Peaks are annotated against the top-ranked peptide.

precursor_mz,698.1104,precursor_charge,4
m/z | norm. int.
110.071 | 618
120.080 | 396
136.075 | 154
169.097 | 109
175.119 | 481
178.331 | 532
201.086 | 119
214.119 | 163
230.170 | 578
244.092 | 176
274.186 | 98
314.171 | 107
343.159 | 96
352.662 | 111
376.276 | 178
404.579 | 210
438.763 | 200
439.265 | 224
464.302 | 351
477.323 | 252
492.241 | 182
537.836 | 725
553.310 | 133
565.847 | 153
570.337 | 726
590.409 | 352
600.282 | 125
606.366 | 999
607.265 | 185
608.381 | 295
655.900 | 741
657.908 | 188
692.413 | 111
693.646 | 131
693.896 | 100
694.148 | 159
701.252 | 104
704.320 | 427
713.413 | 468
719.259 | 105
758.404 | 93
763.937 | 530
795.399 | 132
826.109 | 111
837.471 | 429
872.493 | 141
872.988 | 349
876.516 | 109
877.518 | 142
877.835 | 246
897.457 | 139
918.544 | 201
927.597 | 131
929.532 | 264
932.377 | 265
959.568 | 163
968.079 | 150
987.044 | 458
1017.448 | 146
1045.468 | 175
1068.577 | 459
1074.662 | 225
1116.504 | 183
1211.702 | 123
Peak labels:
- y1 +R, 175.12
- y5, 570.34
- y6 +K(tmt), 927.60
- y6++, 464.30
- y7 +F, 1074.66
- y7++, 537.84
- y8++ +H, 606.37
- y8+++, 404.58
- y9++ +V, 655.90
- y10++ +D, 713.41
- y11++ +T, 763.94
- y12++ +F, 837.47
- y13++ +A, 872.99
- y14++ +L, 929.53
- y15++ +D, 987.04
- y16++ +Y, 1068.58
- y17+++ +H, 758.40
- y21+++, 897.46
- b2 +VN, 214.12
- b3 +E, 343.16
- b8, 932.38
- b9 +L, 1045.47
- b10 +A, 1116.50
- y5-NH3, 553.31
- int(NE), 244.09
- imm H, 110.07
- imm F, 120.08
- imm Y, 136.08
- intact tag, 230.17
Best candidate: VNESSHYDLAFTDVHFK(tmt)PGQIR, very strong, 99%
Mods: a TMT 6/10/11-plex tag on K17
Formula: C123[13C]4H190N33[15N]O37
Mass error: -0.4 ppm
Cleavages seen: 17 of 21
Protein match: Tripeptidyl-peptidase 2 (TPP2, P29144)
Location: 639-660
Protein's organism: Homo sapiens
Neutral mass: 2788.412 Da
Order taken from the database: P18-I21

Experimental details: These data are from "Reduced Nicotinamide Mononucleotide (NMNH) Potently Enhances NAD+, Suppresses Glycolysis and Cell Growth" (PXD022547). This sample is of Homo sapiens origin. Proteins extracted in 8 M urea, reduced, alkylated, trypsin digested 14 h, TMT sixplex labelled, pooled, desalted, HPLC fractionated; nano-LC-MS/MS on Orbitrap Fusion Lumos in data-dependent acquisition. The sample: material: cultured cells. The digesting enzyme was trypsin. Instrument = Orbitrap Fusion Lumos; fragmentation = HCD.